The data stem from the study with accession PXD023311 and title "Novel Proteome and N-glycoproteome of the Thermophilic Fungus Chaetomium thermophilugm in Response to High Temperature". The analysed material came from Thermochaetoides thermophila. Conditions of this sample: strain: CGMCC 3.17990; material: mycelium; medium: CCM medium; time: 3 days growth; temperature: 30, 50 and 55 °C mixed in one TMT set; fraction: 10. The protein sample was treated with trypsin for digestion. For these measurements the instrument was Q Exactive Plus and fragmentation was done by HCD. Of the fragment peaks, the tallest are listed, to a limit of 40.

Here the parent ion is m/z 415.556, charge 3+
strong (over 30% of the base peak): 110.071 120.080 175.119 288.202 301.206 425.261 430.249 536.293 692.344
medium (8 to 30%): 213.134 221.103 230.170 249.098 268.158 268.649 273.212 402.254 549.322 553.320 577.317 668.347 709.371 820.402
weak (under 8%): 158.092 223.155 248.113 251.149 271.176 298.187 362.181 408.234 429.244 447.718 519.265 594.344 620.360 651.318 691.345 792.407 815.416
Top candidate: [TMT6plex]-AEFDQHLR, probability 99%
Modified residues: a TMT 6/10/11-plex tag on the N-terminus
Chemical formula: C52[13C]4H86N15[15N]O16
Explained intensity: 86%
Bond coverage: 7 of 7
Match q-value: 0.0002
From protein: Putative transcriptional repressor protein (CTHT_0070220, G0SHJ3)
Protein's organism: Chaetomium thermophilum
Assigned peaks: imm. H = 110.071, imm. F = 120.080, y_1-NH3 = 158.092, y_1 = 175.119, y_3++ = 213.134, internal HL-CO = 223.155, tag ion = 230.170, internal HL = 251.149, y_4-NH3++ = 268.649, y_2-NH3 = 271.176, a_1 = 273.212, y_2 = 288.202, b_1 = 301.206, a_2 = 402.254, y_3-NH3 = 408.234, y_3 = 425.261, b_2 = 430.249, y_4-NH3 = 536.293, a_3 = 549.322, y_4 = 553.320, b_3 = 577.317, y_5-NH3 = 651.318, y_5 = 668.347, b_4 = 692.344, a_5 = 792.407, y_6 = 815.416, b_5 = 820.402